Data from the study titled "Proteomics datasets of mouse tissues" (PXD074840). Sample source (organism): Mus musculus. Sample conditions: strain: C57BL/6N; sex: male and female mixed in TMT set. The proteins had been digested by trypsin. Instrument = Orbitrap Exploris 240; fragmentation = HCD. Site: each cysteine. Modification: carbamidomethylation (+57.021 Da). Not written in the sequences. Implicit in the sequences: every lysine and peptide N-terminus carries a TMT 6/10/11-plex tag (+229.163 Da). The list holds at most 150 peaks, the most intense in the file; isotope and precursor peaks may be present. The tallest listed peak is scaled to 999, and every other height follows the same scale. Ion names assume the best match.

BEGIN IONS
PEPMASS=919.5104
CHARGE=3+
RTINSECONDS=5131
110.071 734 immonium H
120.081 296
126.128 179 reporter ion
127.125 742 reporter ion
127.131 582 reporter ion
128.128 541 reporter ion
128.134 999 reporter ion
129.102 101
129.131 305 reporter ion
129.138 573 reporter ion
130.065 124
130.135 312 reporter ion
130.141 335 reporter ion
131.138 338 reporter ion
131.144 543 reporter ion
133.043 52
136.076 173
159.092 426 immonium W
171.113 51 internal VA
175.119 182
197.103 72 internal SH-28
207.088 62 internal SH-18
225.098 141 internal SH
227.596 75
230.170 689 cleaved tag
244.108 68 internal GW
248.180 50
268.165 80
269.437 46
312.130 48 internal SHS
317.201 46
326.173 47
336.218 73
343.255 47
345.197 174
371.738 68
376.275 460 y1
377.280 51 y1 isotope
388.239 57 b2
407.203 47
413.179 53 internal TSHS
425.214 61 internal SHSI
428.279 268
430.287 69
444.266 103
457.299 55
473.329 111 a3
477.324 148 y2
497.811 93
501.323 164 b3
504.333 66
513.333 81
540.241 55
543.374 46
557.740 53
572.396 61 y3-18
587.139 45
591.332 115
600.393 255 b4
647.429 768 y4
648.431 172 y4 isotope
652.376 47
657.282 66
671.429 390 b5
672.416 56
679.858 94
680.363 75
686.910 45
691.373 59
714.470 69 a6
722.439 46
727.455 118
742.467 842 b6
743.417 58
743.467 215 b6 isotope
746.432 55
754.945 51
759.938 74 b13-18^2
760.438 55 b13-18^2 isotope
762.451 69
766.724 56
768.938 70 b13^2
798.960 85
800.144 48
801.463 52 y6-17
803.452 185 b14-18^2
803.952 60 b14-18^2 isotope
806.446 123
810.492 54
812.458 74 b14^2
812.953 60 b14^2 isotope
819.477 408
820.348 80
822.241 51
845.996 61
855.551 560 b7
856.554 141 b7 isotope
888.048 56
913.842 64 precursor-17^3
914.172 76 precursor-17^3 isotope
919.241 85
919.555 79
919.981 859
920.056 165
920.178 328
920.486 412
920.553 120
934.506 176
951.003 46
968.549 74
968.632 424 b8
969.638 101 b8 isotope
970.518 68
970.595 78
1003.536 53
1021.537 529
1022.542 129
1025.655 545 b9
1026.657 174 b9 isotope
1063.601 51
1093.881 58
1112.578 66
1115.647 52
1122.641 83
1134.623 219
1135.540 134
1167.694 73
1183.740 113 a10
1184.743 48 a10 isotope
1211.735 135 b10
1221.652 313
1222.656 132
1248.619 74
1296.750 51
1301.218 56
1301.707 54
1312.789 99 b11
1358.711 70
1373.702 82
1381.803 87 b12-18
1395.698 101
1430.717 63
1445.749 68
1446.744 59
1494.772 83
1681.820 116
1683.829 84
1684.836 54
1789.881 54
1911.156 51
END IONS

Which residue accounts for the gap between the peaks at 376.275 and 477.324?
The gap is 101.049, which matches threonine (T), residue mass 101.048.

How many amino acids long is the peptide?
23 residues long.

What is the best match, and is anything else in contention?
#1 GTIVAALLGWTSHSISDGNGLTK, highly likely

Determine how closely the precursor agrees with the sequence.
The calculated m/z is 919.5164, so the error is -6.5 ppm.

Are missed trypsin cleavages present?
No, none.

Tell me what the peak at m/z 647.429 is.
The peak at m/z 647.429 is assigned to y4, which represents the last 4 residues (GLTK), charge 1+.

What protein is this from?
Prostaglandin reductase 1 (Ptgr1, Q91YR9), residues 82 to 104.